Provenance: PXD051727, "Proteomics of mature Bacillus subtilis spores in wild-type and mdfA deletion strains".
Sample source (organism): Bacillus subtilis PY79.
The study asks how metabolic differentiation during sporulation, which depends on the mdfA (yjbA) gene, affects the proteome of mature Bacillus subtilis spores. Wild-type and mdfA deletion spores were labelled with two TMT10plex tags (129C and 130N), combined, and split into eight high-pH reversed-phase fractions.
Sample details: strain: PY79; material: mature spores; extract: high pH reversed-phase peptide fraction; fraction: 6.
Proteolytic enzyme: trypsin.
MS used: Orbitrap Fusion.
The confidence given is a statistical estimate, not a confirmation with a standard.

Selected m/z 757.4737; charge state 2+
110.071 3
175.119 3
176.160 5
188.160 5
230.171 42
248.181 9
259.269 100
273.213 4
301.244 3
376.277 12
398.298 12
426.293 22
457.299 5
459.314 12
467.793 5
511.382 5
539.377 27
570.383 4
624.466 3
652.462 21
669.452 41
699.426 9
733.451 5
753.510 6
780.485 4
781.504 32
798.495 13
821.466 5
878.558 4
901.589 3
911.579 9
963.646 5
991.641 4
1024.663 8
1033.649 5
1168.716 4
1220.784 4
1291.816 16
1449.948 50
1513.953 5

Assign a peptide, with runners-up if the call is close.
(tmt)-PVLLEPIM(ox)K(tmt), 99%

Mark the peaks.
y1 +K(tmt) (376.28) | y4 +PIM(ox) (733.45) | b2 +(tmt)-PV (426.29) | b3 +L (539.38) | b4 +L (652.46) | b5 +E (781.50) | b6 +P (878.56) | b7 +I (991.64) | y2-64 (459.31) | y4-64 (669.45) | y5-64 (798.50) | y6-64 (911.58) | y7-64 (1024.66) | a2 (398.30) | a3 (511.38) | a4 (624.47) | a5 (753.51) | a7 (963.65) | precursor (1513.95) | cleaved tag (230.17)

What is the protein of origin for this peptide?
Elongation factor G (fusA, P80868), residues 597 to 605.